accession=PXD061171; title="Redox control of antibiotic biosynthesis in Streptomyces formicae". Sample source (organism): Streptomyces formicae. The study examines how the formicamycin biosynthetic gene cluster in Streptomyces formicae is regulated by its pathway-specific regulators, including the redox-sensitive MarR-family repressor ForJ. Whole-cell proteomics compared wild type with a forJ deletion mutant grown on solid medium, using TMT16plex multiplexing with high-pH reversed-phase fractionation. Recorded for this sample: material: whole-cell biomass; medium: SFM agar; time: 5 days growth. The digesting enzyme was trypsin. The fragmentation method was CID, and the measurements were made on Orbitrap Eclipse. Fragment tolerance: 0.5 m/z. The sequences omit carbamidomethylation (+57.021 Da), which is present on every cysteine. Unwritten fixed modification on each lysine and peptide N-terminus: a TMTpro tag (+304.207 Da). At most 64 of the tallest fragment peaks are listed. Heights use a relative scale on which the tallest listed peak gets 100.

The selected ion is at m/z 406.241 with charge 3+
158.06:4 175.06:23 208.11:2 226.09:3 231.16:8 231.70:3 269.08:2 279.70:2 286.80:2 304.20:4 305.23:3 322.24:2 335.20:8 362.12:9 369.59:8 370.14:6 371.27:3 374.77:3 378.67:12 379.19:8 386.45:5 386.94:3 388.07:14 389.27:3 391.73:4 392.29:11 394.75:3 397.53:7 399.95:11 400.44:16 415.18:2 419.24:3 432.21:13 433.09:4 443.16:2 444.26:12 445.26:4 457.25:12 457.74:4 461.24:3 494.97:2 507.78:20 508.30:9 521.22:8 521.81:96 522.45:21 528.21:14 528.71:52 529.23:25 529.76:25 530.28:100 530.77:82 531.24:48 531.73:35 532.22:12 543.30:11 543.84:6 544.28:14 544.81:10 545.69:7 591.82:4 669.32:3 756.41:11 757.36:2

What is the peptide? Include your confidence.
1) RPQVQER | 99%

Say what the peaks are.
175.06	y1
304.20	y2
432.21	y3
756.41	y6
378.67	y6^2
461.24	b1
231.16	b1^2
457.25	b5^2
521.81	b6^2
158.06	y1-NH3
415.18	y3-NH3
530.28	a2
400.44	p-H2O^3
433.09	y3+i
757.36	y6+i

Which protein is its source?
GTP cyclohydrolase 1 (folE, A0A291QCF4), residues 129 to 135.

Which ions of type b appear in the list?
b1, b5 and b6.